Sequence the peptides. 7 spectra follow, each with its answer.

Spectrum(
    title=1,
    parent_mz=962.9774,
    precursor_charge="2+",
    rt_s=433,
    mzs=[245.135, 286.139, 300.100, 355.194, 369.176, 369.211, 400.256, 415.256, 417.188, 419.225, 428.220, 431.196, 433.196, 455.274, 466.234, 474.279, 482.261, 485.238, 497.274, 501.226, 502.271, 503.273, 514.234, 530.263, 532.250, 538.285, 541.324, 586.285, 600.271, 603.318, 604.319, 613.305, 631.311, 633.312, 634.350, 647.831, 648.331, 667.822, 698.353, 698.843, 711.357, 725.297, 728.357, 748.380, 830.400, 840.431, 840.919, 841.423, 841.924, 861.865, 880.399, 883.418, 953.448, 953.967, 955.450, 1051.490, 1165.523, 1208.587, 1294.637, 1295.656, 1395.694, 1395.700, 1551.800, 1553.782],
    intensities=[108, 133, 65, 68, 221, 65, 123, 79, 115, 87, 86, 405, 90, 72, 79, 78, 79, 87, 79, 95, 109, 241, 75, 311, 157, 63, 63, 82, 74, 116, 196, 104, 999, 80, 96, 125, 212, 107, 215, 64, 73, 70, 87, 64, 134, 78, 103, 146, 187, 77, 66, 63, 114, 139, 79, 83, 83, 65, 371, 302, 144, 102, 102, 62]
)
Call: MIEGVTPTGNYQAYVGPK, 0.90
Ions assigned: 631.31 is b6 | 431.20 is b4 | 1294.64 is y12 | 530.26 is b5 | 698.35 is y13(2+) | 841.92 is y16(2+) 2nd isotope | 841.42 is y16(2+) isotope | 1395.69 is y13 | 953.97 is p-H2O(2+) | 286.14 is internal EGV | 647.83 is y12(2+) | 400.26 is y4 | 603.32 is a6 | 502.27 is a5 | 245.14 is b2 | 613.31 is b6-H2O | 840.92 is y16(2+) | 1551.80 is y15 | 634.35 is y6 | 728.36 is b7

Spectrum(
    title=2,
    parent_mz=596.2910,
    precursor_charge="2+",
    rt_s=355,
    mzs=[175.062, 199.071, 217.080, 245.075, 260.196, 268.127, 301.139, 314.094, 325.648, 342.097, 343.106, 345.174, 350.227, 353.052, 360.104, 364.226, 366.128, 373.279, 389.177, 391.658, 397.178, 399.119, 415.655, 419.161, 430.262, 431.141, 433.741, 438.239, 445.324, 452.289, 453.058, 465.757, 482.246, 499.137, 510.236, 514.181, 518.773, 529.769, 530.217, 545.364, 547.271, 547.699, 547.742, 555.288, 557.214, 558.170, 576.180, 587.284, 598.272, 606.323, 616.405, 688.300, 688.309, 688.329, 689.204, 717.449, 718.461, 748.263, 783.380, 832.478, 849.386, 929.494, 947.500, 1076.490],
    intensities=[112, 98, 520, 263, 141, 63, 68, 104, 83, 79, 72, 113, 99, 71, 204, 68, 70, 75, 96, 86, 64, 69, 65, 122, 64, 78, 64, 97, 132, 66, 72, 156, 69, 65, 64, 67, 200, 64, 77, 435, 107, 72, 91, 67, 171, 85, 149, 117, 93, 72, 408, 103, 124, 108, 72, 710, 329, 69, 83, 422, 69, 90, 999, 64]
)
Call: DEDDTATAILK, 0.99
Ions assigned: 947.50 is y9 | 717.45 is y7 | 217.08 is a2 | 545.36 is y5 | 832.48 is y8 | 616.41 is y6 | 245.08 is b2 | 360.10 is b3 | 576.18 is b5 | 260.20 is y2 | 587.28 is p-H2O(2+) | 345.17 is internal TATA | 350.23 is y7-H2O(2+) | 929.49 is y9-H2O | 558.17 is b5-H2O | 342.10 is b3-H2O | 373.28 is y3 | 748.26 is b7 | 529.77 is y10-H2O(2+)

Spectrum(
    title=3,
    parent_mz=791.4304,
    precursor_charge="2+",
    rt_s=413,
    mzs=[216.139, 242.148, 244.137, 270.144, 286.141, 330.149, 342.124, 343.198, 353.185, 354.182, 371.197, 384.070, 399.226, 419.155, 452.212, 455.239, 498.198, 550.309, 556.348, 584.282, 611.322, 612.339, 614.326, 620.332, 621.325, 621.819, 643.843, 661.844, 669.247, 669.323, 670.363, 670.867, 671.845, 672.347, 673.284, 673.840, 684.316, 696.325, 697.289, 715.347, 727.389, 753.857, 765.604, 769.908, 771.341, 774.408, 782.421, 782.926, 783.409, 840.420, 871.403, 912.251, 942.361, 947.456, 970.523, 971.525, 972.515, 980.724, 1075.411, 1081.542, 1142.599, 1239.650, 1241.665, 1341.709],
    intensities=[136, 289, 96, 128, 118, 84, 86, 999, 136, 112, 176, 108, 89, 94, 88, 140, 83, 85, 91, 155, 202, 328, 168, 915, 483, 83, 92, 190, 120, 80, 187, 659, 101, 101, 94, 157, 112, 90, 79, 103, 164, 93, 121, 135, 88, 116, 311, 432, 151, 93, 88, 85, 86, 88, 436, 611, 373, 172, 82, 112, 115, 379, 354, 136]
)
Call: LQTPATPENLELQK, 0.90
Ions assigned: 343.20 is b3 | 620.33 is y11(2+) | 670.87 is y12(2+) | 970.52 is y8 | 782.93 is p-NH3(2+) | 1239.65 is y11 | 612.34 is b6 | 782.42 is p-H2O(2+) | 242.15 is b2 | 611.32 is y11-H2O(2+) | 661.84 is y12-H2O(2+) | 727.39 is y6-NH3 | 270.14 is internal TPA | 1142.60 is y10

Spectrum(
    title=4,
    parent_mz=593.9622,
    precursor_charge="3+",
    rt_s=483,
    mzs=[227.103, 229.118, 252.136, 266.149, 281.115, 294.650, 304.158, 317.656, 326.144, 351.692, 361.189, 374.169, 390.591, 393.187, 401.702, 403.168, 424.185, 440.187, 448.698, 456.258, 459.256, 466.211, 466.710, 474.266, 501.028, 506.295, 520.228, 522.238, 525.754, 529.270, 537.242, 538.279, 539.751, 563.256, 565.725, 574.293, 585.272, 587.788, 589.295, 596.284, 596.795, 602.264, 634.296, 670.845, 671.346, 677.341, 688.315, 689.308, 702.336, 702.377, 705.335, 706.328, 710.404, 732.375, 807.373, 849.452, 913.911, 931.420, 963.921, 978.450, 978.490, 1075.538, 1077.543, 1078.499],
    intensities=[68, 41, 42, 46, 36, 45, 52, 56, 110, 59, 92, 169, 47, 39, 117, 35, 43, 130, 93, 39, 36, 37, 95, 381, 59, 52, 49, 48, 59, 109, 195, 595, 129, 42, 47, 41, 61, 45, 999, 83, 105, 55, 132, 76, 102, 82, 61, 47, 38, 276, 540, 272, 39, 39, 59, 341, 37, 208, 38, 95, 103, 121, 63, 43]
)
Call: TSHNPPAPEFLDLADR, 0.99
Ions assigned: 589.30 is y5 | 538.28 is y9(2+) | 705.34 is b7 | 474.27 is y4 | 849.45 is y7 | 702.38 is y6 | 931.42 is b9 | 537.24 is b5 | 374.17 is internal PEF | 634.30 is b6 | 440.19 is b4 | 539.75 is b10(2+) | 1075.54 is y9 | 401.70 is b8(2+) | 326.14 is b3 | 529.27 is y9-H2O(2+) | 978.49 is y8 | 671.35 is y12(2+) isotope | 361.19 is y3 | 596.28 is b11(2+) | 677.34 is a7 | 670.85 is y12(2+) | 227.10 is internal PE | 688.32 is b7-NH3 | 351.69 is y6(2+) | 317.66 is b6(2+) | 266.15 is internal PPA | 587.79 is b11-NH3(2+) | 1078.50 is b10 | 229.12 is internal LD | 456.26 is y4-H2O | 393.19 is b8-NH3(2+) | 466.21 is b9(2+)

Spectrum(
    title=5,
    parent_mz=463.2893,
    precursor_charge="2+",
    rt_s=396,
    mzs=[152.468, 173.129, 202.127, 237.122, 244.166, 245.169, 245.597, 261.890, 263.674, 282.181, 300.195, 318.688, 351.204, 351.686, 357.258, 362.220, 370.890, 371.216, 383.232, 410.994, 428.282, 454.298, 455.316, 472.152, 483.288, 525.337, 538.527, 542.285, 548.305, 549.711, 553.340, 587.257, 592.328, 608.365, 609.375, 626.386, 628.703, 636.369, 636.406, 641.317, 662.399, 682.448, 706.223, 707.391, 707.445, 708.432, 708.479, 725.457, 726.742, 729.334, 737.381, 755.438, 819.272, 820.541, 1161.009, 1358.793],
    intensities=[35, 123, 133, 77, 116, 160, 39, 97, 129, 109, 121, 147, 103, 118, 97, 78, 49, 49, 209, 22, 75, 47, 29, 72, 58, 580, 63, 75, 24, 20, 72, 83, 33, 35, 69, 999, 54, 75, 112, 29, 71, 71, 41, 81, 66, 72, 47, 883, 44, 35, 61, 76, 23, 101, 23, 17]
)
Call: SLVTPALPK, 0.99
Ions assigned: 626.39 is y6 | 725.46 is y7 | 525.34 is y5 | 383.23 is b4-H2O | 173.13 is a2 | 300.20 is b3 | 244.17 is y2 | 282.18 is b3-H2O | 820.54 is y8-H2O | 428.28 is y4 | 708.43 is y7-NH3 | 707.45 is y7-H2O | 608.37 is y6-H2O

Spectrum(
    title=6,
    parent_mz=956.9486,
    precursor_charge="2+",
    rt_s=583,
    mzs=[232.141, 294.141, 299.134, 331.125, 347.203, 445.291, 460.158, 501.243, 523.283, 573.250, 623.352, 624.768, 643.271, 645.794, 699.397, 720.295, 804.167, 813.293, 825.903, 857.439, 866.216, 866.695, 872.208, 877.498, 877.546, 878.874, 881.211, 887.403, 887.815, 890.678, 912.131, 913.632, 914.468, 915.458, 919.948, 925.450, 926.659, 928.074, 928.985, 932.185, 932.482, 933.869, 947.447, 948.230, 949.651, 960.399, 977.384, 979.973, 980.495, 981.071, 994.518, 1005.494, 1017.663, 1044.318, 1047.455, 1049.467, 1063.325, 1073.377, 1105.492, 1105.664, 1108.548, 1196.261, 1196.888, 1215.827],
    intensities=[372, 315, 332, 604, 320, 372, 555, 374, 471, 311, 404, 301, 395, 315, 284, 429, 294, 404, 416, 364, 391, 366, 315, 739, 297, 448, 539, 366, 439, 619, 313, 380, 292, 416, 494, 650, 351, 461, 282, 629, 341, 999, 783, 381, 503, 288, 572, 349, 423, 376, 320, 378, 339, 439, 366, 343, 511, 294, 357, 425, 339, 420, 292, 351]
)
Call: ESNEISSWGNWYLATR, 0.90
Ions assigned: 331.13 is b3 | 980.50 is y8 | 623.35 is y5 | 347.20 is y3 | 573.25 is b5

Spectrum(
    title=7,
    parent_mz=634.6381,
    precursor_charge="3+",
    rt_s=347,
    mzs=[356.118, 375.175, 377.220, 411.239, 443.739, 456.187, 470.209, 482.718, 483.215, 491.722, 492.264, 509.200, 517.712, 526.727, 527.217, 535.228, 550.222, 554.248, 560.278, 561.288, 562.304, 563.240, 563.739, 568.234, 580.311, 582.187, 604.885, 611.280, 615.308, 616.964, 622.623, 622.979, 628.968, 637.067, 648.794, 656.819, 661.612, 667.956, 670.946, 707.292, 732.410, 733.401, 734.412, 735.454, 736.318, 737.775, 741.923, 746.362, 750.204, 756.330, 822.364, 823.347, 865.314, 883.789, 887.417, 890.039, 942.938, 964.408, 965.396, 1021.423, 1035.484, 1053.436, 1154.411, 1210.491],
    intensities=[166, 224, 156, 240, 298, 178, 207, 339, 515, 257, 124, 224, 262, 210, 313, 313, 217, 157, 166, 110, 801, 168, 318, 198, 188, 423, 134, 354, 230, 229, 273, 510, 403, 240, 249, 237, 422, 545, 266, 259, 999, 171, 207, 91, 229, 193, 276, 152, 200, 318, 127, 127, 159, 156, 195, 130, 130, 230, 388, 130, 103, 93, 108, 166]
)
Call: QTLTHDGGGDSTGLANMVK, 0.90
Ions assigned: 732.41 is y7 | 562.30 is y5 | 628.97 is p-NH3(3+) | 965.40 is b10-NH3 | 482.72 is b10-H2O(2+) | 535.23 is b11(2+) | 491.72 is b10(2+) | 964.41 is b10-H2O | 736.32 is b7-NH3 | 526.73 is b11-NH3(2+) | 887.42 is y18(2+) | 1210.49 is b13-NH3 | 377.22 is y3

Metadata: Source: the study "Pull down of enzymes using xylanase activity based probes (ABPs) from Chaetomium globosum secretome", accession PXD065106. The analysed material came from Chaetomium globosum. Recorded for this sample: material: secretome; medium: Mandels medium with 10 g/L arabinoxylan; extract: streptavidin bead pull-down, tryptic digest. Digestion of the proteins employed trypsin. Instrument: timsTOF HT.